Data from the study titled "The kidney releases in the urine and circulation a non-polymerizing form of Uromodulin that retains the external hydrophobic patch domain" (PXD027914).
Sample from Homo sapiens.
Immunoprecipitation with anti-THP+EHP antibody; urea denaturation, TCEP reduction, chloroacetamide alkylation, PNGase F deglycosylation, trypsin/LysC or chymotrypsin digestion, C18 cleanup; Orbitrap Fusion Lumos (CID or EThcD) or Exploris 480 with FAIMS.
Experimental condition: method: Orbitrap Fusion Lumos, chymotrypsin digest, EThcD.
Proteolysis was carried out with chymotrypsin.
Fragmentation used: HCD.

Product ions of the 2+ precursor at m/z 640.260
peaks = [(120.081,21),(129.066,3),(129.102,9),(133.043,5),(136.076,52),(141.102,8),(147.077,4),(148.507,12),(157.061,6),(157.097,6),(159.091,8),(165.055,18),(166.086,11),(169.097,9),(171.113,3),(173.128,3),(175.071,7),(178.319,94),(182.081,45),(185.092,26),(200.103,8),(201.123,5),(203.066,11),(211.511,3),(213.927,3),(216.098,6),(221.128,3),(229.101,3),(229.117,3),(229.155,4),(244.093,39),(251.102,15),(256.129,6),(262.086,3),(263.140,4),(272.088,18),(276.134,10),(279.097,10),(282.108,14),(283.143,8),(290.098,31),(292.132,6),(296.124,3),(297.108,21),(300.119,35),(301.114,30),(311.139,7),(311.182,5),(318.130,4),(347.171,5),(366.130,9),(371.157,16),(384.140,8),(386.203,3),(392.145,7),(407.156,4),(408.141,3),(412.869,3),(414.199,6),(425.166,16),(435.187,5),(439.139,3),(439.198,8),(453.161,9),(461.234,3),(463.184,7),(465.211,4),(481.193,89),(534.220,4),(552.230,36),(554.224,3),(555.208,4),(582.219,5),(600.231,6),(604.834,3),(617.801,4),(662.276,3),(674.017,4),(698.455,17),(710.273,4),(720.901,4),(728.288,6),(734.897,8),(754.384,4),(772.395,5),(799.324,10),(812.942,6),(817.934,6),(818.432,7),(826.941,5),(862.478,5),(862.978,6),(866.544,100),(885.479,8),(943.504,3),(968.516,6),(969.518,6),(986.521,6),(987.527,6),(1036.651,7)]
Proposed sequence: SSDYFQAPSDY - secure, 99%
Modifications: none
Calculated mass: 1278.5041 Da
Matched intensity: 43%
Bonds covered: 9 of 10
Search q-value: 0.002
Protein's organism: Homo sapiens
Precursor neutral mass: 1278.505 Da
Order not shown by the fragments: none
Identified fragments: y4 at 481.193, Imm-Y at 136.076, y1 at 182.081, y5 at 552.230, PSD internal at 300.119, b3 at 290.098, Imm-F at 120.081, y2 at 297.108, b3-H2O at 272.088, APSD internal at 371.157, a4 at 425.166, PSD-H2O internal at 282.108, b7 at 799.324, y2-H2O at 279.097, b4 at 453.161, y3-H2O at 366.130, YFQ internal at 439.198, y3 at 384.140, y4-H2O at 463.184, b2 at 175.071, b6 at 728.288, APS internal at 256.129, b5 at 600.231, b2-H2O at 157.061, b5-H2O at 582.219, FQA internal at 347.171, y5-H2O at 534.220, b6-H2O at 710.273, a2 at 147.077, DYFQ internal at 554.224, y6-H2O at 662.276